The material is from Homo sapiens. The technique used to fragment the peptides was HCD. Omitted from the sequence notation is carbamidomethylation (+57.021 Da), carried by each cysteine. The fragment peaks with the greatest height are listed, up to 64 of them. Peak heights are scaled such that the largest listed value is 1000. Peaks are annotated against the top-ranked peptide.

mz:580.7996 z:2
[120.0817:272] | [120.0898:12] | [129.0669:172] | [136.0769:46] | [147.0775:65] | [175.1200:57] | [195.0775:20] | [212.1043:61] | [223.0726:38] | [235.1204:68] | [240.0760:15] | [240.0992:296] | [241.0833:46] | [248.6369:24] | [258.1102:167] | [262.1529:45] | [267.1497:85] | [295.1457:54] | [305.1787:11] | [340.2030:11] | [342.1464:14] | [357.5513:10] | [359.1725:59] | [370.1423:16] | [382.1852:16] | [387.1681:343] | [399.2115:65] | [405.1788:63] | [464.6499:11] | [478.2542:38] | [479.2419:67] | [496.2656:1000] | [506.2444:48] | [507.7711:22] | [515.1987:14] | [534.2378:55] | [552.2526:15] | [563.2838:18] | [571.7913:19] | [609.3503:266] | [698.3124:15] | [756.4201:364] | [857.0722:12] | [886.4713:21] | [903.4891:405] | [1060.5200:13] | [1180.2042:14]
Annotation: y1 +R = 175.12; y2 +S = 262.15; y3 +H = 399.21; y4 +P = 496.27; y4(2+) = 248.64; y5 +L = 609.35; y5(2+) = 305.18; y6 +F = 756.42; y7 +F = 903.49; b2 +EQ = 258.11; b3 +F = 405.18; b4 +F = 552.25; y3-NH3 = 382.19; y4-H2O = 478.25; y4-NH3 = 479.24; b2-H2O = 240.10; b2-NH3 = 241.08; b3-H2O = 387.17; b4-H2O = 534.24; prec-H2O(2+) = 571.79; int. PH = 235.12; int. FF-CO = 267.15; int. FF = 295.15; Imm-F = 120.08
Hits: {"EQFFLPHSR": "99%"}
Molecular formula: C54H77N15O14; Monoisotopic mass: 1159.5774 Da; Explained intensity: 84%; Backbone bonds with an ion: 7 of 8; Protein's organism: Homo sapiens; Observed mass: 1159.585 Da; Order taken from the database: E1-Q2